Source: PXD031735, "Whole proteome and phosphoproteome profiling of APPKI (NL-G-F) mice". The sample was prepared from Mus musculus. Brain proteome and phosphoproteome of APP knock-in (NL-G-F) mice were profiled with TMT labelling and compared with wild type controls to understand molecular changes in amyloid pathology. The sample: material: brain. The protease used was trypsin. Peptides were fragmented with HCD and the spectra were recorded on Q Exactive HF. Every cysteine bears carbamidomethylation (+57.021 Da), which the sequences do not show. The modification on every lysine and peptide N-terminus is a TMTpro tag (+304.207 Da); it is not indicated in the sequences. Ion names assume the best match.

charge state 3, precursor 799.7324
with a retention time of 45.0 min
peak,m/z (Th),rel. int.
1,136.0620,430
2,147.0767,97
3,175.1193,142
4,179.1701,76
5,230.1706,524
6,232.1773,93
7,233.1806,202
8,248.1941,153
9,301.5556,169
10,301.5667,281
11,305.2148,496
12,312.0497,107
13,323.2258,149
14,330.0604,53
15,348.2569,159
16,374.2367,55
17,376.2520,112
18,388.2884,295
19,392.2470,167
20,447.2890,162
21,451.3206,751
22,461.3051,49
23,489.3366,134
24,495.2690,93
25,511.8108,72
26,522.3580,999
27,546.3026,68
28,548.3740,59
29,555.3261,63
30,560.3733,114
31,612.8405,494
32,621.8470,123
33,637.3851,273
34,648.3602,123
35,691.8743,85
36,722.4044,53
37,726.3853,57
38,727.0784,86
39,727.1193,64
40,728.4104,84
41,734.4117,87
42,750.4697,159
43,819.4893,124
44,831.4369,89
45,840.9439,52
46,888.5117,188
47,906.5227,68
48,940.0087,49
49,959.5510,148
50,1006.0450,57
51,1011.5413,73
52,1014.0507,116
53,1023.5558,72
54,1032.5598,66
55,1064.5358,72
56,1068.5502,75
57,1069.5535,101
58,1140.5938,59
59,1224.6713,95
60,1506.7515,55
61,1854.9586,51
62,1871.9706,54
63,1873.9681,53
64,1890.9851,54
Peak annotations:
305.2148: intact tag
392.2470: b1
447.2890: b3-H3PO4²⁺
451.3206: y1
511.8108: b4-H3PO4²⁺
522.3580: y2
555.3261: b5-H3PO4²⁺
612.8405: b6-H3PO4²⁺
637.3851: y3
648.3602: b7-H3PO4²⁺
691.8743: b8-H3PO4²⁺
750.4697: y4
819.4893: y5-H3PO4
906.5227: y6-H3PO4
1224.6713: b6-H3PO4
Candidates:
1. SKS(+79.97)ESDASS(+79.97)LDAK (strong, 90%)
2. S(+79.97)KSESDASS(+79.97)LDAK (very weak, 10%)
PTMs: phosphorylation on S3 and phosphorylation on S9
Calculated mass: 2396.1695 Da
Explained intensity: 42%
From protein: Ankyrin-2 (Ank2, Q8C8R3)
Location: 3341-3353
Taxon: Mus musculus